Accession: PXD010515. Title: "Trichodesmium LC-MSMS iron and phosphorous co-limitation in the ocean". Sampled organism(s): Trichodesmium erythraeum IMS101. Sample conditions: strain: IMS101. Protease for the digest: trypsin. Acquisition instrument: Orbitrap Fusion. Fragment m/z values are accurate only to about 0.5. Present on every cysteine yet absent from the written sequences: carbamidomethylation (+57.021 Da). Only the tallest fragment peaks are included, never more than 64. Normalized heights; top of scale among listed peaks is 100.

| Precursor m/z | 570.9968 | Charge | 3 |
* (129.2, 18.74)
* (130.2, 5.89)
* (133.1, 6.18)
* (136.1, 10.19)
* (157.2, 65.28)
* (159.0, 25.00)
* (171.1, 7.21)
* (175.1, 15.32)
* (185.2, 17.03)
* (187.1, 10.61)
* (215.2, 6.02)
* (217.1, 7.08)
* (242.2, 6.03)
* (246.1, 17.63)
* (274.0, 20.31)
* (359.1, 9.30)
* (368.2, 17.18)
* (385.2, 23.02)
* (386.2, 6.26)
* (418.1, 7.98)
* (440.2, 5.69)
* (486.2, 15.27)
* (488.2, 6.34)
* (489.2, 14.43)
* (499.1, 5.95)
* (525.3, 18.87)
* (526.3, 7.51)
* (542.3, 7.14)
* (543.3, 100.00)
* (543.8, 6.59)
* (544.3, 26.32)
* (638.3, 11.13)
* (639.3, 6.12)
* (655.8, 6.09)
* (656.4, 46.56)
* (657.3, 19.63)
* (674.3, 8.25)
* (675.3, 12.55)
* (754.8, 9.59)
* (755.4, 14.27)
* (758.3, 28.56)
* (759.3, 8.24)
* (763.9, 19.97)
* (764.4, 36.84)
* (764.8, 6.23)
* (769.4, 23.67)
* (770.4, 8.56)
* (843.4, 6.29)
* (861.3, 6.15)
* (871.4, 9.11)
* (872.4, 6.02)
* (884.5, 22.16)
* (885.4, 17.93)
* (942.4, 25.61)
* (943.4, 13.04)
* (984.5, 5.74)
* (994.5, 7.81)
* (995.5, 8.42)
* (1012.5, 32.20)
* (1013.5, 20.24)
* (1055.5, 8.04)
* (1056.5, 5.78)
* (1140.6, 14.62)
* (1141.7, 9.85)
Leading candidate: AISEGLKQDLLGTPIR
Match confidence: 99%
PTMs: none | Formula: C75H131N21O24 | Precursor error: +0.6 ppm | Intensity explained: 61% | Cleavages seen: 11 of 15 | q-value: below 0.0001 | Residues whose order the peaks leave open: A1-I2, S3-E4, G5-L6, P14-I15
Assignments:
| m/z | ion |
|---|---|
| 157.2 | a2 |
| 175.1 | y1 |
| 185.2 | b2 |
| 368.2 | y3-NH3 |
| 385.2 | y3 |
| 386.2 | y3 iso1 |
| 440.2 | b5-H2O |
| 486.2 | y4 |
| 525.3 | y5-H2O |
| 543.3 | y5 |
| 638.3 | y6-H2O |
| 639.3 | y6-H2O iso1 |
| 655.8 | y12++ |
| 656.4 | y6 |
| 657.3 | y6 iso1 |
| 764.4 | y14++ |
| 769.4 | y7 |
| 770.4 | y7 iso1 |
| 884.5 | y8 |
| 942.4 | b9 |
| 943.4 | b9 iso1 |
| 994.5 | y9-H2O |
| 995.5 | y9-NH3 |
| 1012.5 | y9 |
| 1013.5 | y9 iso1 |
| 1055.5 | b10 |
| 1056.5 | b10 iso1 |
| 1140.6 | y10 |
| 1141.7 | y10 iso1 |